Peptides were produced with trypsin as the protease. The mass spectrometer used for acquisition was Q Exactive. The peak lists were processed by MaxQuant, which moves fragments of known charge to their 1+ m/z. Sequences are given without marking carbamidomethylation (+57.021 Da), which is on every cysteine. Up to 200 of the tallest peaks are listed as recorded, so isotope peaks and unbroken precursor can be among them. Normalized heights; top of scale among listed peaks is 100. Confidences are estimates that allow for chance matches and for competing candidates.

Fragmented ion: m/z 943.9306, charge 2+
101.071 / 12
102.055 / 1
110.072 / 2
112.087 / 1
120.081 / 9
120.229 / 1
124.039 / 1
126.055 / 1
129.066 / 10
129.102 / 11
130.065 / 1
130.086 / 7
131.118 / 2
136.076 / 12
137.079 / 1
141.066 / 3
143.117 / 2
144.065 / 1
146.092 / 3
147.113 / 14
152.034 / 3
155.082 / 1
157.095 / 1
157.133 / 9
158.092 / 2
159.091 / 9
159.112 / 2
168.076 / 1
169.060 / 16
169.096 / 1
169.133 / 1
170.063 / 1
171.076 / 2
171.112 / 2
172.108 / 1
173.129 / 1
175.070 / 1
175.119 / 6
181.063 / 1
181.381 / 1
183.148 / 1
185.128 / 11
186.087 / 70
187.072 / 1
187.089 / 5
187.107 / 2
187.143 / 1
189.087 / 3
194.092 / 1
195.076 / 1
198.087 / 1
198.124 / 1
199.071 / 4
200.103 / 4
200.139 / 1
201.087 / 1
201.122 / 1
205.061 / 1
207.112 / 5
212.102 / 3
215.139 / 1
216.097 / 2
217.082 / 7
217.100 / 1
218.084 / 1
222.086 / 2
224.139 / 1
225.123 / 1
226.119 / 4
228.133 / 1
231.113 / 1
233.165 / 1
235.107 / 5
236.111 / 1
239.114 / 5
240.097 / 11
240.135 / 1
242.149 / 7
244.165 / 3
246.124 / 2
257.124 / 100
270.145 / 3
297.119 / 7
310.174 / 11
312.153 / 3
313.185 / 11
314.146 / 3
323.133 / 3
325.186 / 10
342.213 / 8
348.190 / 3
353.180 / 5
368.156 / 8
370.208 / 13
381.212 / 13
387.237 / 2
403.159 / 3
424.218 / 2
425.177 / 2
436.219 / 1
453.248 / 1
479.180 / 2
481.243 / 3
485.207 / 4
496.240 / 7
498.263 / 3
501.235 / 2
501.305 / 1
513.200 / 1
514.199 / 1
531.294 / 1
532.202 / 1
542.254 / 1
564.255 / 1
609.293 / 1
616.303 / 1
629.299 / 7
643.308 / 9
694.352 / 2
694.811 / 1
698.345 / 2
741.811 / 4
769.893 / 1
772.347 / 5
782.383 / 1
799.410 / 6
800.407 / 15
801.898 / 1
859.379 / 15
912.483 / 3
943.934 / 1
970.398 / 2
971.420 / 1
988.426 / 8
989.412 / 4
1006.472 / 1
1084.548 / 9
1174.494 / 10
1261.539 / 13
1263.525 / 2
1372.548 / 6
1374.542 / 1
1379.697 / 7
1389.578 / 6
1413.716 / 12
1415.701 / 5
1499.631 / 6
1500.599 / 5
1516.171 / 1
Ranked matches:
1) GQALQQSWESEFDAYK, probability 99%
Mods: none
Calculated mass: 1885.8483 Da
Error: -0.9 ppm
Matched intensity: 69%
Observed mass: 1885.847 Da
Residues the ladder does not order: G1-Q2
Annotation: 101.071 -> immonium Q, 102.055 -> immonium E, 120.081 -> immonium F, 129.102 -> y1-H2O, 130.086 -> y1-NH3, 136.076 -> immonium Y, 137.079 -> immonium Y M+1, 147.113 -> y1, 157.133 -> int AL-CO, 158.092 -> a2, 159.091 -> immonium W, 168.076 -> b2-H2O, 169.060 -> b2-NH3, 170.063 -> b2-NH3 M+1, 172.108 -> int QA-CO, 185.128 -> int AL, 186.087 -> b2, 187.072 -> int DA, 187.089 -> b2 M+1, 189.087 -> int ES-CO, 198.087 -> int QS-H2O, 199.071 -> int ES-H2O, 200.103 -> int QA, 207.112 -> int AY-CO, 216.097 -> int QS, 217.082 -> int ES, 217.100 -> int QS M+1, 218.084 -> int ES M+1, 235.107 -> int AY, 236.111 -> int AY M+1, 239.114 -> b3-H2O, 240.097 -> b3-NH3, 242.149 -> int LQ, 257.124 -> b3, 310.174 -> y2, 313.185 -> int QAL, 342.213 -> a4, 353.180 -> b4-NH3, 370.208 -> b4, 381.212 -> y3, 403.159 -> int SWE, 481.243 -> b5-NH3, 496.240 -> y4, 498.263 -> b5, 532.202 -> int WESE, 609.293 -> b6-NH3, 643.308 -> y5, 772.347 -> y6, 859.379 -> y7, 943.934 -> prec^2, 970.398 -> y8-H2O, 988.426 -> y8, 1174.494 -> y9, 1261.539 -> y10, 1372.548 -> y11-NH3, 1389.578 -> y11, 1499.631 -> y12-H2O